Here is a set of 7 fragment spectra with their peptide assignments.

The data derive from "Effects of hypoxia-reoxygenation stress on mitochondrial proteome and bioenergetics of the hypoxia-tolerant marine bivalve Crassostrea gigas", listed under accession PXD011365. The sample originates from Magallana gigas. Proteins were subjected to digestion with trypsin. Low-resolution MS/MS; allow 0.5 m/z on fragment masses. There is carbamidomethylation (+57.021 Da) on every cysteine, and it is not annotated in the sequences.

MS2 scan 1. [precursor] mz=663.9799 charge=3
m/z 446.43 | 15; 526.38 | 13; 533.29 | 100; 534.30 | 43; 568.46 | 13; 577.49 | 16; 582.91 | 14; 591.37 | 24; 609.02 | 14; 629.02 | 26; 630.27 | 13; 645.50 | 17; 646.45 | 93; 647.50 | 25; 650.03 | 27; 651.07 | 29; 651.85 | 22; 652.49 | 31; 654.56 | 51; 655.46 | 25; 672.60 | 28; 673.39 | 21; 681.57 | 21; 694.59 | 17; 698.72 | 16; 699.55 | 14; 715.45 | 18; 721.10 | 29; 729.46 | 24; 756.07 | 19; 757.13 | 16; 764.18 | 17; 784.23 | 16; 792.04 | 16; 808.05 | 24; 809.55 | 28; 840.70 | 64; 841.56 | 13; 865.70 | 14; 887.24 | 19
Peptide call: CGGCGHPILDNYISALSR
How sure: probable, 90%
Runners-up: -
Mass error: -0.9 ppm
Explained peaks:
m/z 446.43 | 15 = y4; 526.38 | 13 = unknown; 533.29 | 100 = y5; 534.30 | 43 = unknown; 568.46 | 13 = unknown; 577.49 | 16 = unknown; 582.91 | 14 = unknown; 591.37 | 24 = b11^2; 609.02 | 14 = unknown; 629.02 | 26 = unknown; 630.27 | 13 = unknown; 645.50 | 17 = unknown; 646.45 | 93 = y6; 647.50 | 25 = y6+i; 650.03 | 27 = unknown; 651.07 | 29 = unknown; 651.85 | 22 = unknown; 652.49 | 31 = unknown; 654.56 | 51 = unknown; 655.46 | 25 = unknown; 672.60 | 28 = unknown; 673.39 | 21 = unknown; 681.57 | 21 = y12^2; 694.59 | 17 = unknown; 698.72 | 16 = unknown; 699.55 | 14 = unknown; 715.45 | 18 = unknown; 721.10 | 29 = unknown; 729.46 | 24 = b13^2; 756.07 | 19 = unknown; 757.13 | 16 = unknown; 764.18 | 17 = unknown; 784.23 | 16 = unknown; 792.04 | 16 = unknown; 808.05 | 24 = unknown; 809.55 | 28 = y7; 840.70 | 64 = unknown; 841.56 | 13 = unknown; 865.70 | 14 = unknown; 887.24 | 19 = y16^2

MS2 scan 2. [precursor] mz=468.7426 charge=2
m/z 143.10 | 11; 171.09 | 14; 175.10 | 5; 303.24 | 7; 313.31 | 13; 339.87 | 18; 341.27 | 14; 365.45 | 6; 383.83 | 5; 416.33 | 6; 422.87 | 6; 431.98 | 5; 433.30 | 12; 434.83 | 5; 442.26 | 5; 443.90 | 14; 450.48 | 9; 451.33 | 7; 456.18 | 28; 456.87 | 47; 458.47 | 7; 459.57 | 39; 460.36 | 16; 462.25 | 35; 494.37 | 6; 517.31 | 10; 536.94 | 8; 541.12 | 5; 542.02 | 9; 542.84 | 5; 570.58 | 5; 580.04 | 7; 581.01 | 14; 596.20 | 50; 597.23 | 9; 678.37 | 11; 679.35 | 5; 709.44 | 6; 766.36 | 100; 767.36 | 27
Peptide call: AVGIEYER
How sure: secure, 99%
Runners-up: -
Mass error: -0.6 ppm
Explained peaks:
m/z 143.10 | 11 = a2; 171.09 | 14 = b2; 175.10 | 5 = y1; 303.24 | 7 = unknown; 313.31 | 13 = unknown; 339.87 | 18 = unknown; 341.27 | 14 = b4; 365.45 | 6 = unknown; 383.83 | 5 = y6^2; 416.33 | 6 = unknown; 422.87 | 6 = unknown; 431.98 | 5 = unknown; 433.30 | 12 = y7^2; 434.83 | 5 = unknown; 442.26 | 5 = a5; 443.90 | 14 = unknown; 450.48 | 9 = unknown; 451.33 | 7 = unknown; 456.18 | 28 = unknown; 456.87 | 47 = unknown; 458.47 | 7 = unknown; 459.57 | 39 = precursor-18^2; 460.36 | 16 = unknown; 462.25 | 35 = unknown; 494.37 | 6 = unknown; 517.31 | 10 = unknown; 536.94 | 8 = unknown; 541.12 | 5 = unknown; 542.02 | 9 = unknown; 542.84 | 5 = unknown; 570.58 | 5 = unknown; 580.04 | 7 = unknown; 581.01 | 14 = unknown; 596.20 | 50 = y4; 597.23 | 9 = y4+i; 678.37 | 11 = unknown; 679.35 | 5 = unknown; 709.44 | 6 = y5; 766.36 | 100 = y6; 767.36 | 27 = y6+i

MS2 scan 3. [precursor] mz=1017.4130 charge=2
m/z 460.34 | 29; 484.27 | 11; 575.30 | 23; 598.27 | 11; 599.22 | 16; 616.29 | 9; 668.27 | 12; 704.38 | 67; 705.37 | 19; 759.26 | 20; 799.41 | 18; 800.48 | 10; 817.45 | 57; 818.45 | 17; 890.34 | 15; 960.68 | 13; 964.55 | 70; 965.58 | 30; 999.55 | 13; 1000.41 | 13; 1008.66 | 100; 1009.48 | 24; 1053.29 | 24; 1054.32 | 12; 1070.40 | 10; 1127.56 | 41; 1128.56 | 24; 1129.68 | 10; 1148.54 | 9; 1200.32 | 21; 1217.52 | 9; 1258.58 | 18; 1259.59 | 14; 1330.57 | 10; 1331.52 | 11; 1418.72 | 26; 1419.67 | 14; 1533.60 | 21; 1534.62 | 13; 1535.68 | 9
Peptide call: QGDEADCMYFIEDGEVR
How sure: secure, 99%
Runners-up: -
Mass error: -1.4 ppm
Explained peaks:
m/z 460.34 | 29 = y4; 484.27 | 11 = b5-17; 575.30 | 23 = y5; 598.27 | 11 = b6-18; 599.22 | 16 = b6-17; 616.29 | 9 = b6; 668.27 | 12 = unknown; 704.38 | 67 = y6; 705.37 | 19 = y6+i; 759.26 | 20 = b7-17; 799.41 | 18 = y7-18; 800.48 | 10 = y7-18+i; 817.45 | 57 = y7; 818.45 | 17 = y7+i; 890.34 | 15 = b8-17; 960.68 | 13 = unknown; 964.55 | 70 = y8; 965.58 | 30 = y8+i; 999.55 | 13 = unknown; 1000.41 | 13 = unknown; 1008.66 | 100 = precursor-18^2; 1009.48 | 24 = unknown; 1053.29 | 24 = b9-17; 1054.32 | 12 = b9-17+i; 1070.40 | 10 = b9; 1127.56 | 41 = y9; 1128.56 | 24 = y9+i; 1129.68 | 10 = unknown; 1148.54 | 9 = unknown; 1200.32 | 21 = unknown; 1217.52 | 9 = b10; 1258.58 | 18 = y10; 1259.59 | 14 = y10+i; 1330.57 | 10 = b11; 1331.52 | 11 = unknown; 1418.72 | 26 = y11; 1419.67 | 14 = y11+i; 1533.60 | 21 = y12; 1534.62 | 13 = y12+i; 1535.68 | 9 = unknown

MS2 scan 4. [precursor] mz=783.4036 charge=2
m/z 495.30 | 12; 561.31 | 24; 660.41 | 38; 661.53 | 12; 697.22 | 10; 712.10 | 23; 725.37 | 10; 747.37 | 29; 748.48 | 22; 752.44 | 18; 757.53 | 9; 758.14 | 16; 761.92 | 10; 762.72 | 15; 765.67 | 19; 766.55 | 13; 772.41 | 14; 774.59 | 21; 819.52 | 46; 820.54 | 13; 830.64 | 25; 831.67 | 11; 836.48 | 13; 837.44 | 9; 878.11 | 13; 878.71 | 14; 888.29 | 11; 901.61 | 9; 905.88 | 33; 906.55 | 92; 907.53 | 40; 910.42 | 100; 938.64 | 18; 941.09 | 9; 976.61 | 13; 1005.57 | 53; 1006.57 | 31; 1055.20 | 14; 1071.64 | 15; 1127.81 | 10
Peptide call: GFQEVVSPNIYNAK
How sure: probable, 90%
Runners-up: -
Mass error: +2.6 ppm
Explained peaks:
m/z 495.30 | 12 = y4; 561.31 | 24 = b5; 660.41 | 38 = b6; 661.53 | 12 = b6+i; 697.22 | 10 = unknown; 712.10 | 23 = unknown; 725.37 | 10 = unknown; 747.37 | 29 = b7; 748.48 | 22 = unknown; 752.44 | 18 = unknown; 757.53 | 9 = unknown; 758.14 | 16 = unknown; 761.92 | 10 = unknown; 762.72 | 15 = unknown; 765.67 | 19 = unknown; 766.55 | 13 = unknown; 772.41 | 14 = unknown; 774.59 | 21 = precursor-18^2; 819.52 | 46 = y7; 820.54 | 13 = y7+i; 830.64 | 25 = unknown; 831.67 | 11 = unknown; 836.48 | 13 = unknown; 837.44 | 9 = unknown; 878.11 | 13 = unknown; 878.71 | 14 = unknown; 888.29 | 11 = unknown; 901.61 | 9 = unknown; 905.88 | 33 = unknown; 906.55 | 92 = y8; 907.53 | 40 = y8+i; 910.42 | 100 = unknown; 938.64 | 18 = unknown; 941.09 | 9 = unknown; 976.61 | 13 = unknown; 1005.57 | 53 = y9; 1006.57 | 31 = y9+i; 1055.20 | 14 = unknown; 1071.64 | 15 = b10; 1127.81 | 10 = unknown

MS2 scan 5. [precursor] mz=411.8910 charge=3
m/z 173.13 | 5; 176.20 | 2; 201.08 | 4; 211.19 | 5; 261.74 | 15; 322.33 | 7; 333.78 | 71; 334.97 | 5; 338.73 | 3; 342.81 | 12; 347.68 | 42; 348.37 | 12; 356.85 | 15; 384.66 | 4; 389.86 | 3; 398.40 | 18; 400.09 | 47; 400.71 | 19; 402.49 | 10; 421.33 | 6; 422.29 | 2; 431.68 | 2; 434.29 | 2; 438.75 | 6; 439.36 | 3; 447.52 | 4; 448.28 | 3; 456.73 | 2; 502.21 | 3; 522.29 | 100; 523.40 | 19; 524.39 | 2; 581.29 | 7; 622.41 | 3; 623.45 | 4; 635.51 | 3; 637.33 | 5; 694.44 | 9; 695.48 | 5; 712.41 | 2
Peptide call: ETRDPITVFR
How sure: secure, 99%
Runners-up: -
Mass error: -0.1 ppm
Explained peaks:
m/z 173.13 | 5 = unknown; 176.20 | 2 = unknown; 201.08 | 4 = unknown; 211.19 | 5 = unknown; 261.74 | 15 = y4^2; 322.33 | 7 = y2; 333.78 | 71 = unknown; 334.97 | 5 = unknown; 338.73 | 3 = unknown; 342.81 | 12 = unknown; 347.68 | 42 = b6-18^2; 348.37 | 12 = unknown; 356.85 | 15 = b6^2; 384.66 | 4 = unknown; 389.86 | 3 = unknown; 398.40 | 18 = b7-18^2; 400.09 | 47 = unknown; 400.71 | 19 = unknown; 402.49 | 10 = unknown; 421.33 | 6 = y3; 422.29 | 2 = y3+i; 431.68 | 2 = unknown; 434.29 | 2 = unknown; 438.75 | 6 = unknown; 439.36 | 3 = unknown; 447.52 | 4 = unknown; 448.28 | 3 = unknown; 456.73 | 2 = unknown; 502.21 | 3 = unknown; 522.29 | 100 = y4; 523.40 | 19 = y4+i; 524.39 | 2 = unknown; 581.29 | 7 = b5-18; 622.41 | 3 = unknown; 623.45 | 4 = unknown; 635.51 | 3 = y5; 637.33 | 5 = unknown; 694.44 | 9 = b6-18; 695.48 | 5 = b6-18+i; 712.41 | 2 = b6

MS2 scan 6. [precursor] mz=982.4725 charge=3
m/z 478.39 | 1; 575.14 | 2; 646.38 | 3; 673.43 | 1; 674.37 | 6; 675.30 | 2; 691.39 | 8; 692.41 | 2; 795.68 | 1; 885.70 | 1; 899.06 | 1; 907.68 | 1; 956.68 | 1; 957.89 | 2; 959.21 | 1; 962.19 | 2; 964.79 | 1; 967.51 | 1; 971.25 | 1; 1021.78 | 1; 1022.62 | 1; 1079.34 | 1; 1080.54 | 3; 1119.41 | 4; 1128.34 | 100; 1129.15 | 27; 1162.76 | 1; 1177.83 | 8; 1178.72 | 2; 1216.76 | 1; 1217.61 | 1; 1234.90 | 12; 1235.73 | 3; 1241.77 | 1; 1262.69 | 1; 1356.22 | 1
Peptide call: AYGWNVPDEVQSDWTTLSTAVQNHVK
How sure: probable, 90%
Runners-up: -
Mass error: -1.2 ppm
Explained peaks:
m/z 478.39 | 1 = unknown; 575.14 | 2 = unknown; 646.38 | 3 = unknown; 673.43 | 1 = unknown; 674.37 | 6 = b6-17; 675.30 | 2 = b6-17+i; 691.39 | 8 = b6; 692.41 | 2 = b6+i; 795.68 | 1 = unknown; 885.70 | 1 = unknown; 899.06 | 1 = unknown; 907.68 | 1 = unknown; 956.68 | 1 = unknown; 957.89 | 2 = y17^2; 959.21 | 1 = unknown; 962.19 | 2 = unknown; 964.79 | 1 = unknown; 967.51 | 1 = unknown; 971.25 | 1 = unknown; 1021.78 | 1 = unknown; 1022.62 | 1 = unknown; 1079.34 | 1 = unknown; 1080.54 | 3 = unknown; 1119.41 | 4 = unknown; 1128.34 | 100 = y20^2; 1129.15 | 27 = unknown; 1162.76 | 1 = unknown; 1177.83 | 8 = y21^2; 1178.72 | 2 = unknown; 1216.76 | 1 = unknown; 1217.61 | 1 = unknown; 1234.90 | 12 = y22^2; 1235.73 | 3 = unknown; 1241.77 | 1 = unknown; 1262.69 | 1 = unknown; 1356.22 | 1 = unknown

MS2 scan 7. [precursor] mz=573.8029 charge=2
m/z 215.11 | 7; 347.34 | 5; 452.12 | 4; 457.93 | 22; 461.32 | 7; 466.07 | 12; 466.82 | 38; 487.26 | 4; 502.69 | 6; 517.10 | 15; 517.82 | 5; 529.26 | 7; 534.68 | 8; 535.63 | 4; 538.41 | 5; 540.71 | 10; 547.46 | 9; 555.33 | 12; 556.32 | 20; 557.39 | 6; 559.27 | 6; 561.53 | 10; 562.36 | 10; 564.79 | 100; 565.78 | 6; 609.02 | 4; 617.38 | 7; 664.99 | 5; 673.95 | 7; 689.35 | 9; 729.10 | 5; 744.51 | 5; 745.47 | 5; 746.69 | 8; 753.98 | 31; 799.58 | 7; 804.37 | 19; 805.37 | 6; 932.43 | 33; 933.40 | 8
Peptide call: LTQDDLNSIK
How sure: secure, 99%
Runners-up: -
Mass error: -1.4 ppm
Explained peaks:
m/z 215.11 | 7 = b2; 347.34 | 5 = y3; 452.12 | 4 = unknown; 457.93 | 22 = y8-18^2; 461.32 | 7 = y4; 466.07 | 12 = unknown; 466.82 | 38 = y8^2; 487.26 | 4 = unknown; 502.69 | 6 = unknown; 517.10 | 15 = y9^2; 517.82 | 5 = unknown; 529.26 | 7 = unknown; 534.68 | 8 = unknown; 535.63 | 4 = unknown; 538.41 | 5 = unknown; 540.71 | 10 = unknown; 547.46 | 9 = unknown; 555.33 | 12 = b5-18; 556.32 | 20 = y5-18; 557.39 | 6 = unknown; 559.27 | 6 = unknown; 561.53 | 10 = unknown; 562.36 | 10 = unknown; 564.79 | 100 = precursor-18^2; 565.78 | 6 = unknown; 609.02 | 4 = unknown; 617.38 | 7 = unknown; 664.99 | 5 = unknown; 673.95 | 7 = unknown; 689.35 | 9 = y6; 729.10 | 5 = unknown; 744.51 | 5 = unknown; 745.47 | 5 = unknown; 746.69 | 8 = unknown; 753.98 | 31 = unknown; 799.58 | 7 = unknown; 804.37 | 19 = y7; 805.37 | 6 = y7+i; 932.43 | 33 = y8; 933.40 | 8 = y8+i